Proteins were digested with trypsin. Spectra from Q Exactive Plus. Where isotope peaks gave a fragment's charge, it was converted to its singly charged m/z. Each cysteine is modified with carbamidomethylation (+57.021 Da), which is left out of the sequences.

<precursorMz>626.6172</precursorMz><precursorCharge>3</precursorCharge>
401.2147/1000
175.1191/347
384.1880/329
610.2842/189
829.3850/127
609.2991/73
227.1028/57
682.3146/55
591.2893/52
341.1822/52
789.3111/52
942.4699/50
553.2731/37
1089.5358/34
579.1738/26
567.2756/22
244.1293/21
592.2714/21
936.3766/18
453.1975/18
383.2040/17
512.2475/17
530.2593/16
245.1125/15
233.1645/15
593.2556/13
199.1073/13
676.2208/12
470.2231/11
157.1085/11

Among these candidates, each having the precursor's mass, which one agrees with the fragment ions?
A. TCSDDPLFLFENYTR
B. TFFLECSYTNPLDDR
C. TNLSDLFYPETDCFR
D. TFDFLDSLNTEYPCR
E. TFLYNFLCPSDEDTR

Choice A, TCSDDPLFLFENYTR. Tally of matched b and y ions: 10 for A, 1 for B, 1 for C, 1 for D and 1 for E.

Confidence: 0.99
Annotation: 175.1191 (y1); 553.2731 (y4); 682.3146 (y5); 829.3850 (y6); 942.4699 (y7); 1089.5358 (y8); 579.1738 (b5); 676.2208 (b6); 789.3111 (b7); 936.3766 (b8); 157.1085 (y1-H2O)